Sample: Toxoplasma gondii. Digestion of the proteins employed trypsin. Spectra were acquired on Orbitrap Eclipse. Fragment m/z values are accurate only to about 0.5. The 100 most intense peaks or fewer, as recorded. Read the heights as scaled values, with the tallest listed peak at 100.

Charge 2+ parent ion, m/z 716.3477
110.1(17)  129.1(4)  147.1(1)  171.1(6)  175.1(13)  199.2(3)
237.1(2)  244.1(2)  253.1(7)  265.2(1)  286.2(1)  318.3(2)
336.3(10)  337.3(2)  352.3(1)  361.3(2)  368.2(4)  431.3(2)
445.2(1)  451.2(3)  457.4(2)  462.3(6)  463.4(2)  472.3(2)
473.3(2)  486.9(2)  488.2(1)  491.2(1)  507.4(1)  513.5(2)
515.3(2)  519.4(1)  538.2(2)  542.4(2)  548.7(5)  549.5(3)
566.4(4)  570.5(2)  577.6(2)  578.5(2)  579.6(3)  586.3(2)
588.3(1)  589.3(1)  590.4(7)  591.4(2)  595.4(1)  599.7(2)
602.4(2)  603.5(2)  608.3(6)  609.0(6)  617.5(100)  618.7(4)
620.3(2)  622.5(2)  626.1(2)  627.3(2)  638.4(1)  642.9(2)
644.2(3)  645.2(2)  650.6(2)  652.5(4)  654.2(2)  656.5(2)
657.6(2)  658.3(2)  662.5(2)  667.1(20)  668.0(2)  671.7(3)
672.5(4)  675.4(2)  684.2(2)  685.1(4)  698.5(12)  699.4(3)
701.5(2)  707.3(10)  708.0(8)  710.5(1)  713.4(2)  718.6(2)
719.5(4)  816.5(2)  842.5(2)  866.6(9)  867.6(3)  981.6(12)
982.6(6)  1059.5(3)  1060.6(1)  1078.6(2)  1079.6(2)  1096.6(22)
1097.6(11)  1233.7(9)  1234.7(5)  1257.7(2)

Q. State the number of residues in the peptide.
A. Its length is 12 residues.

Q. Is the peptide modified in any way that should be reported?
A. Nope.

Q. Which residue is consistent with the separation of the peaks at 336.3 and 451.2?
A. The distance between the peaks is 114.9, which fits the residue mass of aspartate (D), 115.0.

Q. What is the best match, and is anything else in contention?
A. VVHDDFEKTADR
Confidence: 0.99

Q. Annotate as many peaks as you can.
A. imm. H 110.1 | y1 175.1 | b2 199.2 | b3-H2O 318.3 | b3 336.3 | b4 451.2 | y4 462.3 | y4 M+1 463.4 | b5 566.4 | y5 590.4 | y5 M+1 591.4 | y10 2+ 617.5 | y11 2+ 667.1 | p-H2O 2+ 707.3 | y6 719.5 | b7 842.5 | y7 866.6 | y7 M+1 867.6 | y8 981.6 | y8 M+1 982.6 | y9-NH3 1079.6 | y9 1096.6 | y9 M+1 1097.6 | y10 1233.7 | y10 M+1 1234.7 | b11 1257.7

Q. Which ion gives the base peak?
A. Peak m/z 617.5 -> y10 2+: the last 10 residues (HDDFEKTADR), charge 2+.